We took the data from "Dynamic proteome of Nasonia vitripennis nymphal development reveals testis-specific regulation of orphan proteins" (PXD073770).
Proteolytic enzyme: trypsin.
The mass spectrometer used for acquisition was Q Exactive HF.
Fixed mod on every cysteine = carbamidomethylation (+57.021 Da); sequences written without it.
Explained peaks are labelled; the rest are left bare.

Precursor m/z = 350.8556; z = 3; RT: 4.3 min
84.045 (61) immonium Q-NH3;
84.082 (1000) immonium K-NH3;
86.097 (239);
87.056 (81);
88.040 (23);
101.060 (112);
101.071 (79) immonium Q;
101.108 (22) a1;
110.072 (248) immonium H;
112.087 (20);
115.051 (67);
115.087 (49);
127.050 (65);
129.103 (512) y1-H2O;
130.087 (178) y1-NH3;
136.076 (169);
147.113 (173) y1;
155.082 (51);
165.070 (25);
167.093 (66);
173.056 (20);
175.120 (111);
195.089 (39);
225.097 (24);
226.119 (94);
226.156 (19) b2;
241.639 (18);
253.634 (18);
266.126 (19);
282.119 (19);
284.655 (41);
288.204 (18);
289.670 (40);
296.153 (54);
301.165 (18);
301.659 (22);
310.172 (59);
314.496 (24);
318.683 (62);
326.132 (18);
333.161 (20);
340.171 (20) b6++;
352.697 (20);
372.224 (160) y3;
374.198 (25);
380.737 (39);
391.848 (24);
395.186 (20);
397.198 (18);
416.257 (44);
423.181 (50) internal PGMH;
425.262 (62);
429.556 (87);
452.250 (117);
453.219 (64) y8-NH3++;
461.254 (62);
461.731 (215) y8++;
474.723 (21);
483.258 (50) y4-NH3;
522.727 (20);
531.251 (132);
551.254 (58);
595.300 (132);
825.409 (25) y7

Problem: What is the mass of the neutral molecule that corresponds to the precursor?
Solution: Subtract 1.00728 from the m/z and multiply the result by 3: 1049.545 Da.

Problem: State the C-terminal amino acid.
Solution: K, lysine.

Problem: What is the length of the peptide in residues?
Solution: Residue count: 9.

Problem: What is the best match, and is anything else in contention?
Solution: KPGMHQPQK (0.99)

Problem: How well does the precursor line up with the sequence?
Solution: Error +0.9 ppm vs. calculated m/z 350.8553.

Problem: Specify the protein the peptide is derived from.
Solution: T-complex protein 1 subunit beta (A0A7M7LNN9), residues 222 to 230.